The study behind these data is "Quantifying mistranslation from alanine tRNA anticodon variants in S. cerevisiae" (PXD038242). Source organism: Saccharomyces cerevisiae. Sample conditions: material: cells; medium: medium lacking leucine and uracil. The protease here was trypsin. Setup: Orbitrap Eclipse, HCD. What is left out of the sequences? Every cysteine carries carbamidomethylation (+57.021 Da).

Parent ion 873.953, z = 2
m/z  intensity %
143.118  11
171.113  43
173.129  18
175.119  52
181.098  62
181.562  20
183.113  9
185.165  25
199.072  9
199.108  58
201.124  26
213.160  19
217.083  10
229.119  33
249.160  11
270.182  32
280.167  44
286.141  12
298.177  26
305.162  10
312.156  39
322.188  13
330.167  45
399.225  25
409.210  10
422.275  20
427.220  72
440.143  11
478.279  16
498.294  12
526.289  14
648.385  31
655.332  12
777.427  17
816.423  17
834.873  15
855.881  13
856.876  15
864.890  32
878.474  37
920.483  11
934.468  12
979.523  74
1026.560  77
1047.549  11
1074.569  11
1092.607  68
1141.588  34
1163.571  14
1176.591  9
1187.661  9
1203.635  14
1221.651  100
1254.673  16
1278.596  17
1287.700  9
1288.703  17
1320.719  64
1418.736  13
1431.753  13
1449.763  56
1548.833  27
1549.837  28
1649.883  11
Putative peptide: DTIYIDPIGGDK[Acetyl]ELR (prob. 0.99)
Modified residues: acetylation on K12
Chemical formula: C77H123N19O27
Matched intensity: 18%
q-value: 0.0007
Organism: Saccharomyces cerevisiae
Identified fragments: 175.119 y1, 816.423 y7, 1026.560 y9, 1141.588 y10, 1254.673 y11, 217.083 b2, 330.167 b3, 199.072 b2-H2O, 312.156 b3-H2O, 143.118 imm K(ac)